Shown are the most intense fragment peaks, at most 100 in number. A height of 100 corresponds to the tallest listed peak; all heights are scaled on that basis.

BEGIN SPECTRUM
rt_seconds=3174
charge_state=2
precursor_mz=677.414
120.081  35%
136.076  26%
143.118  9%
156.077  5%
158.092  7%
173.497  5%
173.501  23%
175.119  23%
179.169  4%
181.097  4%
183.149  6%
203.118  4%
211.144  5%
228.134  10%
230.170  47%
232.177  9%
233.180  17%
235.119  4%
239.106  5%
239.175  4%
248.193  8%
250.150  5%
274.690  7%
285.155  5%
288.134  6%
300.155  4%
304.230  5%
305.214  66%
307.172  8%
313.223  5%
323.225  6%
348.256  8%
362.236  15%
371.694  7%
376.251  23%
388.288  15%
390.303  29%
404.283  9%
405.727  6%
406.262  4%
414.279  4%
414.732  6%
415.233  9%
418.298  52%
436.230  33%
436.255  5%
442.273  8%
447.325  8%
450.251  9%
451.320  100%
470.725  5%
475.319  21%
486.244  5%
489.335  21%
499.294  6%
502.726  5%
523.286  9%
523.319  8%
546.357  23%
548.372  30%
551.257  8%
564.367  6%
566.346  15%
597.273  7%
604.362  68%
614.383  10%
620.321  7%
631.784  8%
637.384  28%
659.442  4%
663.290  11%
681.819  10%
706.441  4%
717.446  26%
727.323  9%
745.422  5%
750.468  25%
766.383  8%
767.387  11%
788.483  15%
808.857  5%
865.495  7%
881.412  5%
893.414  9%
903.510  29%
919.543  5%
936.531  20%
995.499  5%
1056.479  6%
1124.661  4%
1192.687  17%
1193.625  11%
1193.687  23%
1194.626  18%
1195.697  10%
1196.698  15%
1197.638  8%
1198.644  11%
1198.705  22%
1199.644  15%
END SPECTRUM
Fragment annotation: 300.16 internal ADI, 305.21 tag ion, 390.30 a1, 418.30 b1, 451.32 y1, 489.34 b2, 566.35 y2, 604.36 b3, 637.38 y3, 717.45 b4, 750.47 y4, 788.48 b5, 865.50 y5, 903.51 b6, 936.53 y6
Rank 1: (tmtpro)-IADIADK(tmtpro) 0.99
Molecular formula: C48[13C]14H106N10[15N]4O18 | Bonds covered: 6 of 6 | Precursor neutral mass: 1352.813 Da | Residues the ladder does not order: none

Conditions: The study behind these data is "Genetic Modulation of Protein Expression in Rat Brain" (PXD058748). The sample is from Rattus norvegicus. Conditions of this sample: material: whole brain. Protein digestion was performed with trypsin. For these measurements the instrument was Orbitrap Fusion and fragmentation was done by HCD.